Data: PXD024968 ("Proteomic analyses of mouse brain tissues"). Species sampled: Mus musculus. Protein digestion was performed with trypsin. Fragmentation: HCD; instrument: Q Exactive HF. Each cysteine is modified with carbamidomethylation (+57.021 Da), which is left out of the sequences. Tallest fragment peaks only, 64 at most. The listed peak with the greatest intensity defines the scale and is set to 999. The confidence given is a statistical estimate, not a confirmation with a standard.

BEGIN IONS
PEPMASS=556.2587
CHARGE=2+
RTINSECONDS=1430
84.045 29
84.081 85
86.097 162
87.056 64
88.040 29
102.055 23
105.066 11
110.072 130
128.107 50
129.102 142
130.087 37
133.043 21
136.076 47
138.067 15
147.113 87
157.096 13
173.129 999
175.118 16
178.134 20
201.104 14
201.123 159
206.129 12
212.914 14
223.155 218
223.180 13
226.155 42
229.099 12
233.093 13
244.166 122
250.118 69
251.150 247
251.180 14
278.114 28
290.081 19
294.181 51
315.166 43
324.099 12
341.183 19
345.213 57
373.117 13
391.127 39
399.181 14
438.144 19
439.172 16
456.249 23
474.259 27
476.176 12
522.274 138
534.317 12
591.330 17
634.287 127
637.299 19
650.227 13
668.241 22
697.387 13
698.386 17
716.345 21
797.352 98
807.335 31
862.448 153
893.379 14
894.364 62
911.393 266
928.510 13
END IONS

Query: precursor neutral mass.
A neutral mass of 1110.503 Da follows from (m/z − 1.00728) × 2.

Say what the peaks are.
84.045 (imm. E-H2O); 84.081 (imm. K-NH3); 86.097 (imm. L/I); 87.056 (imm. N); 102.055 (imm. E); 129.102 (y1-H2O); 130.087 (y1-NH3); 133.043 (imm. C(cam)); 136.076 (imm. Y); 147.113 (y1); 173.129 (a2); 201.123 (b2); 226.155 (y2-H2O); 244.166 (y2); 250.118 (internal NY-CO); 278.114 (internal NY); 290.081 (internal CE); 315.166 (b3); 324.099 (internal YC); 345.213 (y3); 373.117 (internal CET-H2O); 391.127 (internal CET); 399.181 (y6²⁺); 438.144 (internal NYC); 456.249 (y4-H2O); 474.259 (y4); 634.287 (y5); 797.352 (y6); 893.379 (y7-H2O); 894.364 (y7-NH3); 911.393 (y7)

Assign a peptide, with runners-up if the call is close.
SINYCETPK (confident)